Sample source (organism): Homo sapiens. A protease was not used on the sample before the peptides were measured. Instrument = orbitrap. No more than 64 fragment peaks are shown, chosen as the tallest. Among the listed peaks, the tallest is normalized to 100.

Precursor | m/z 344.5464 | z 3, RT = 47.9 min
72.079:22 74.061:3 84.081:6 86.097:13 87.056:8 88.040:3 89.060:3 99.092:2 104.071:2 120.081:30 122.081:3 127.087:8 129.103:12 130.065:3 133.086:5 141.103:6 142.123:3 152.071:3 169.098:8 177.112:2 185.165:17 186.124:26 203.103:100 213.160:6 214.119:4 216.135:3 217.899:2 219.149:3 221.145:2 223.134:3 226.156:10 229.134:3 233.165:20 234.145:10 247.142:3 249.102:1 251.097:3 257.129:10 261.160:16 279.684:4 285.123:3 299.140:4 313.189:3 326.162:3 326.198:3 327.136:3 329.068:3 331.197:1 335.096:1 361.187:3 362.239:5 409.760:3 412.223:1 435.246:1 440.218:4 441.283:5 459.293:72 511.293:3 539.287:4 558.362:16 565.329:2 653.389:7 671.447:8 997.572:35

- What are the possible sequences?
  NVFLVPKSK
Certainty: 99%

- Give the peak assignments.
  {"y4": 459.293, "F immonium": 120.081, "a2": 186.124, "V immonium": 72.079, "internal FL-CO": 233.165, "internal LV-CO": 185.165, "internal FL": 261.160, "y5": 558.362, "L/I immonium": 86.097, "y1-H2O": 129.103, "internal PK": 226.156, "y2": 234.145, "a1": 87.056, "y6": 671.447, "internal LV": 213.160, "K-NH3 immonium": 84.081, "y4-H2O": 441.283, "y3": 362.239, "b2": 214.119, "y5++": 279.684, "internal PKS": 313.189, "y7++": 409.760, "internal VF-CO": 219.149, "b3": 361.187, "y1++": 74.061, "y2-H2O": 216.135, "internal VF": 247.142, "y4-H2O++": 221.145}

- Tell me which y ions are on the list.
  y1, y2, y3, y4, y5, y6 and y7.